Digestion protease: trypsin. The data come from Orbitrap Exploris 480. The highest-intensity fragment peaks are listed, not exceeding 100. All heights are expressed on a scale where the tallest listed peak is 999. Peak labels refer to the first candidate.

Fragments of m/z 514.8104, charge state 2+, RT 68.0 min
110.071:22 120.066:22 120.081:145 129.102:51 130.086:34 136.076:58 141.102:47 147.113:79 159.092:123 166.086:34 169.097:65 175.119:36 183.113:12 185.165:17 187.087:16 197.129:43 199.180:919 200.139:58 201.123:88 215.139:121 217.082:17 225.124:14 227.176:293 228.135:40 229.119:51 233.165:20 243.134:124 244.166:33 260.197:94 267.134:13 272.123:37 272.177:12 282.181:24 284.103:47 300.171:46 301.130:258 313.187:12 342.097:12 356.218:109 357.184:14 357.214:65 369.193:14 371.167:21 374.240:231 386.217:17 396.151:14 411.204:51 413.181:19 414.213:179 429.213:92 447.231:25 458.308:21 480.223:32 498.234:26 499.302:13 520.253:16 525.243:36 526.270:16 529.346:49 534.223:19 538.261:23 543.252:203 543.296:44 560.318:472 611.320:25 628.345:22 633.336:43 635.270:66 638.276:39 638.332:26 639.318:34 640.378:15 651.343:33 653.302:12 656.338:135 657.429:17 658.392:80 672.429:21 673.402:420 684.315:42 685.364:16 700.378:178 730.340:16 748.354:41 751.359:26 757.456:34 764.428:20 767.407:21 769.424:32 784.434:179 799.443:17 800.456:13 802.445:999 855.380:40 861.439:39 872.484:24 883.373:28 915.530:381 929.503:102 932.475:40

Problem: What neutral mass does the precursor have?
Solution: 1027.606 Da; that is (m/z − 1.00728) times 2.

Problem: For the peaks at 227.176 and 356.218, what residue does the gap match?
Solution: Taking the difference yields 129.042, in agreement with glutamate (E), residue mass 129.043.

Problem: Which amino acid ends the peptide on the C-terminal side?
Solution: Residue: lysine (K).

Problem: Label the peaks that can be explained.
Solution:
y1	147.11
y2	260.20
y3	374.24
y4	560.32
y5	673.40
y6	802.45
y7	915.53
b2	227.18
b3	356.22
b6	769.42
y1-H2O	129.10
y1-NH3	130.09
y3-NH3	357.21
y4-NH3	543.30
y6-H2O	784.43
a2	199.18
NI-CO internal	200.14
LE-CO internal	215.14
LE-H2O internal	225.12
NI internal	228.14
LE internal	243.13
IW-CO internal	272.18
IW internal	300.17
WN internal	301.13
EIW-H2O internal	411.20
IWN internal	414.21
EIW internal	429.21
EIWN internal	543.25
imm. W	159.09

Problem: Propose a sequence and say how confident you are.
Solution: LLEIWNIK
Posterior probability: 99%
Competing matches: nothing close

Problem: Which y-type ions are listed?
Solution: y1, y2, y3, y4, y5, y6 and y7.

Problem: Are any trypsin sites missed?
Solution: None present.

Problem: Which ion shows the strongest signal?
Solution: The identity of the m/z 802.445 peak is y6: the last 6 residues (EIWNIK), charge 1+.

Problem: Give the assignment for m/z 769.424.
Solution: The peak at m/z 769.424 comes from b6, that is, the first 6 residues (LLEIWN), charge 1+.